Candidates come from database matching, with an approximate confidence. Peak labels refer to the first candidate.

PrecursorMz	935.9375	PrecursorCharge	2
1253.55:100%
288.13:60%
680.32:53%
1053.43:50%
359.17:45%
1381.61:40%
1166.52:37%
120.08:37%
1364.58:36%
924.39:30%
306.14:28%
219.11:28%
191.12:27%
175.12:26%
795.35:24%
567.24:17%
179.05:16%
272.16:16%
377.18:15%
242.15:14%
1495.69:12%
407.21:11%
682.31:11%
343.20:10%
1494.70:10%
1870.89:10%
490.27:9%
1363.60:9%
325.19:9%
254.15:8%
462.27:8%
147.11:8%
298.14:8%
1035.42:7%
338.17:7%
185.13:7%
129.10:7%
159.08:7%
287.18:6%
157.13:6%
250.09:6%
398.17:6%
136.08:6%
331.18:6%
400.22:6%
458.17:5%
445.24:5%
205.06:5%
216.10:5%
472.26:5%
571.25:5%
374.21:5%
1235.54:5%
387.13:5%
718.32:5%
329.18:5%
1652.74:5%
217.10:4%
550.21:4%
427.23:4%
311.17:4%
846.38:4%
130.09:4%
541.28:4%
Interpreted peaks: y1 = 175.12, y3 = 407.21, y4 = 567.24, y5 = 680.32, y6 = 795.35, y7 = 924.39, y8 = 1053.43, y9 = 1166.52, y10 = 1253.55, y11 = 1381.61, y12 = 1494.70, b2 = 219.11, b3 = 306.14, b4 = 377.18, b5 = 490.27, y4-NH3 = 550.21, y8-H2O = 1035.42, y10-H2O = 1235.54, y11-H2O = 1363.60, y11-NH3 = 1364.58, b3-H2O = 288.13, b4-H2O = 359.17, b5-H2O = 472.26, a2 = 191.12, a5 = 462.27, int AL-CO = 157.13, int SA = 159.08, int AL = 185.13, int QS = 216.10, int LQ = 242.15, int SAL-H2O = 254.15, int SAL = 272.16, int LQS-H2O = 311.17, int LQS = 329.18, int SALQ = 400.22, imm. F = 120.08, y12 isotope = 1495.69
Best hit: AFSALQSLEEDLC[+57.0215]TMR
Confidence in the match: very strong
Other candidates: nothing close
Modifications: carbamidomethylation on C13 | Measured neutral mass: 1869.860 Da | Residues the ladder does not order: A1-F2, T14-M15

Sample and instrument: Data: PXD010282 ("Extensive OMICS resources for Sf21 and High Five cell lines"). The study's record names Spodoptera frugiperda and Trichoplusia ni. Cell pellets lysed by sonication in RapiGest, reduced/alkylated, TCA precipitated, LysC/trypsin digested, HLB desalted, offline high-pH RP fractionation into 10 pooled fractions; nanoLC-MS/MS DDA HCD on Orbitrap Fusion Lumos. Sample details: strain: Sf21; material: cells; extract: tryptic peptides, high pH reversed-phase prefractionated; method: MaxQuant Andromeda peak list, HCD FTMS. The protein sample was treated with trypsin for digestion. Processing: isotope clusters collapsed and converted to charge 1; other peaks left as measured.